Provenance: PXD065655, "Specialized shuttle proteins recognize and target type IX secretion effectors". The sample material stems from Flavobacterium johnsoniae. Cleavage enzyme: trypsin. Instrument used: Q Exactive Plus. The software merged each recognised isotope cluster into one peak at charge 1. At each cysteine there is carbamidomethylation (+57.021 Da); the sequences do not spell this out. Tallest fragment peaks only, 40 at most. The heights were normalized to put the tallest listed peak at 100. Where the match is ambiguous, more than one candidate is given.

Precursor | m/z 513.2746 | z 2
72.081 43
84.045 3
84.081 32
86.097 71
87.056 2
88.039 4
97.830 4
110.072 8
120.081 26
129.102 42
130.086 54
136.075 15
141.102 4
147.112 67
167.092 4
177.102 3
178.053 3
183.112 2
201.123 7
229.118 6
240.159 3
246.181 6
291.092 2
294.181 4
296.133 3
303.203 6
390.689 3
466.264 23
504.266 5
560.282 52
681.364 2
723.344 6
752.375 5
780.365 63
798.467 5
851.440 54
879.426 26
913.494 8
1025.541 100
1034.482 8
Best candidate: [+27.9949]-FRIDYGVK (0.70); or something unlisted (0.30)
Measured neutral mass: 1024.535 Da
What each peak is: 72.081 [imm V]; 84.081 [imm K-NH3]; 86.097 [imm L/I]; 88.039 [imm D]; 120.081 [imm F]; 129.102 [y1-H2O]; 130.086 [y1-NH3]; 136.075 [imm Y]; 147.112 [y1]; 201.123 [ID-CO internal]; 229.118 [ID internal]; 246.181 [y2]; 303.203 [y3]; 390.689 [b6(2+)]; 466.264 [y4]; 504.266 [precursor-H2O(2+)]; 560.282 [b4]; 723.344 [b5]; 752.375 [a6]; 780.365 [b6]; 851.440 [a7]; 879.426 [b7]; 1025.541 [precursor]